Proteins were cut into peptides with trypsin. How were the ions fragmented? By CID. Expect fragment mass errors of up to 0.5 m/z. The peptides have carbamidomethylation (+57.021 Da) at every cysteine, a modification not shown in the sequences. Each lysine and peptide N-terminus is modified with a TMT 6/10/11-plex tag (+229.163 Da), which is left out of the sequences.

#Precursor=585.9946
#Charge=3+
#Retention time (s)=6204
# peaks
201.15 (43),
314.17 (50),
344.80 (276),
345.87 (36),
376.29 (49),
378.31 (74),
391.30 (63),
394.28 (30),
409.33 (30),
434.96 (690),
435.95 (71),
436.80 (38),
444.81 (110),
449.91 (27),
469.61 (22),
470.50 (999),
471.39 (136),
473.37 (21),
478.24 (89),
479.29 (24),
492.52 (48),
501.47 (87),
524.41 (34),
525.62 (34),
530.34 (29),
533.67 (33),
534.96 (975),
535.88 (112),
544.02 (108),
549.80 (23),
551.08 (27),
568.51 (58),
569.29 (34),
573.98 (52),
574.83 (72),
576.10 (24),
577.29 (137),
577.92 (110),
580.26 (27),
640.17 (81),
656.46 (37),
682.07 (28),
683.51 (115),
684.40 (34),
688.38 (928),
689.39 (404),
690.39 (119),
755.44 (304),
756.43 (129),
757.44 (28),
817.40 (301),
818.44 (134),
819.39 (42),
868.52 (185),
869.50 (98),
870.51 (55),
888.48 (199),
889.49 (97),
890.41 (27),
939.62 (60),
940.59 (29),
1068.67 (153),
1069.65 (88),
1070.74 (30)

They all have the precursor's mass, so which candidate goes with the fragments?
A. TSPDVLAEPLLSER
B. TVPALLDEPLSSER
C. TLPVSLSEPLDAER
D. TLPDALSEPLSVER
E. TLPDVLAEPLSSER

E
Totals of matched b and y ions: 1 for A, 9 for B, 2 for C, 2 for D and 15 for E.

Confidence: very high, 99%
Peak annotations:
mz,ion
344.80,y6^2
391.30,y3
409.33,y7^2
434.96,b6^2
444.81,y8^2
470.50,b7^2
478.24,y4
479.29,y4+i
501.47,y9^2
534.96,b8^2
640.17,b10^2
656.46,b4
683.51,b11^2
688.38,y6
689.39,y6+i
755.44,b5
756.43,b5+i
817.40,y7
818.44,y7+i
868.52,b6
869.50,b6+i
888.48,y8
889.49,y8+i
939.62,b7
940.59,b7+i
1068.67,b8
1069.65,b8+i